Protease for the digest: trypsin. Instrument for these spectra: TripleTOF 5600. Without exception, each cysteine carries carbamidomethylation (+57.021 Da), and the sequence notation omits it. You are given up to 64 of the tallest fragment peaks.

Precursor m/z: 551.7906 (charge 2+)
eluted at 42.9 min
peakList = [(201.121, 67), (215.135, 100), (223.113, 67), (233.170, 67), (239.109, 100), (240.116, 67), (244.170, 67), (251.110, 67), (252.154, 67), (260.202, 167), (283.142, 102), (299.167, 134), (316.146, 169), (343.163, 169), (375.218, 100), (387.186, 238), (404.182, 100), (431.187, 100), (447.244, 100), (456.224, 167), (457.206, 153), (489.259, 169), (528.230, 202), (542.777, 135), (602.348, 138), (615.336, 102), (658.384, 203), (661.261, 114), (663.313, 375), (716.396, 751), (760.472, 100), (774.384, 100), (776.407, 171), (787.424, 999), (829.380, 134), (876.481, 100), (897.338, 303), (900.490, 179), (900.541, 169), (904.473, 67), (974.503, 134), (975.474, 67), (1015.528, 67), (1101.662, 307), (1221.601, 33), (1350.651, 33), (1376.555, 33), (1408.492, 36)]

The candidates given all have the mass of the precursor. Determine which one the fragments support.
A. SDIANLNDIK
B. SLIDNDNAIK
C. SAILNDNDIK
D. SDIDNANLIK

A

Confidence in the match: very strong
Fragment assignments: {"y7+": 787.424, "y6+": 716.396, "b4+": 387.186, "y8+": 900.490, "y4+": 489.259, "b3+": 316.146, "y2+": 260.202, "y5+": 602.348, "precursor-H2O++": 542.777, "internal-IAN": 299.167, "y3+": 375.218, "y9+": 1015.528}